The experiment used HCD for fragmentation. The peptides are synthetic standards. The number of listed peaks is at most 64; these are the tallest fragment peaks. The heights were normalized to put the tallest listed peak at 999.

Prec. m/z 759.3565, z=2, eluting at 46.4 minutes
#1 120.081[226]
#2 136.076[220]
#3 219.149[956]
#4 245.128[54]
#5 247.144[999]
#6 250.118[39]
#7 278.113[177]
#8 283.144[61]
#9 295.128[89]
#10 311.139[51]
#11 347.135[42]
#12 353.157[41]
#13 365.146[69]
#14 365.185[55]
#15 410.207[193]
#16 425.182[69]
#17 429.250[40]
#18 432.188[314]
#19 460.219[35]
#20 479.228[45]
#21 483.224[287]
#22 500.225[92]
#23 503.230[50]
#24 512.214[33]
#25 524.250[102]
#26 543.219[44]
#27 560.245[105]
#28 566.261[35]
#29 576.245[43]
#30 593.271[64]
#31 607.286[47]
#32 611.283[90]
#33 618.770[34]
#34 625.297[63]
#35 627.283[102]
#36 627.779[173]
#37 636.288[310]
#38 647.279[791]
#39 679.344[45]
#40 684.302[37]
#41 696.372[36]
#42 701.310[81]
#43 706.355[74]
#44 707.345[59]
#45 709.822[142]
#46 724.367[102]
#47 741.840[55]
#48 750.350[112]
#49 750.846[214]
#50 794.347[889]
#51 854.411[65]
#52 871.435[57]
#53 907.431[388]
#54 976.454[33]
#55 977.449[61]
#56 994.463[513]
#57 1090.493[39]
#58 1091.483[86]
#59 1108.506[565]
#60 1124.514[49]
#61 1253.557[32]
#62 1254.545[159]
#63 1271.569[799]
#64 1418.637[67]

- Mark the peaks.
  295.13 = y2 | 432.19 = y3 | 560.25 = y4 | 647.28 = y5 | 794.35 = y6 | 907.43 = y7 | 994.46 = y8 | 1108.51 = y9 | 1271.57 = y10 | 636.29 = y10++ | 1418.64 = y11 | 709.82 = y11++ | 247.14 = b2 | 410.21 = b3 | 524.25 = b4 | 611.28 = b5 | 724.37 = b6 | 871.44 = b7 | 543.22 = y4-NH3 | 976.45 = y8-H2O | 1090.49 = y9-H2O | 1091.48 = y9-NH3 | 1253.56 = y10-H2O | 1254.55 = y10-NH3 | 627.28 = y10-H2O++ | 627.78 = y10-NH3++ | 701.31 = y11-NH3++ | 593.27 = b5-H2O | 706.36 = b6-H2O | 707.35 = b6-NH3 | 854.41 = b7-NH3 | 219.15 = a2 | 696.37 = a6 | 750.35 = precursor-H2O++ | 750.85 = precursor-NH3++ | 250.12 = int(YN-CO) | 278.11 = int(YN) | 283.14 = int(FY-CO) | 311.14 = int(FY) | 347.14 = int(YNS-H2O) | 353.16 = int(SQH) | 365.15 = int(YNS) | 425.18 = int(FYN) | 500.23 = int(FSQH) | 512.21 = int(FYNS) | 120.08 = immonium F | 136.08 = immonium Y

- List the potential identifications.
  VFYNSLFSQHFE (very strong, 99%)

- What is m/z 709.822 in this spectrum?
  m/z 709.822 represents y11++, namely the last 11 residues (FYNSLFSQHFE), charge 2+.

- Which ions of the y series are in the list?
  y2, y3, y4, y5, y6, y7, y8, y9, y10 and y11.

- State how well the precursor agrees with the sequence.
  theoretical_mz=759.3566; error=-0.2 ppm.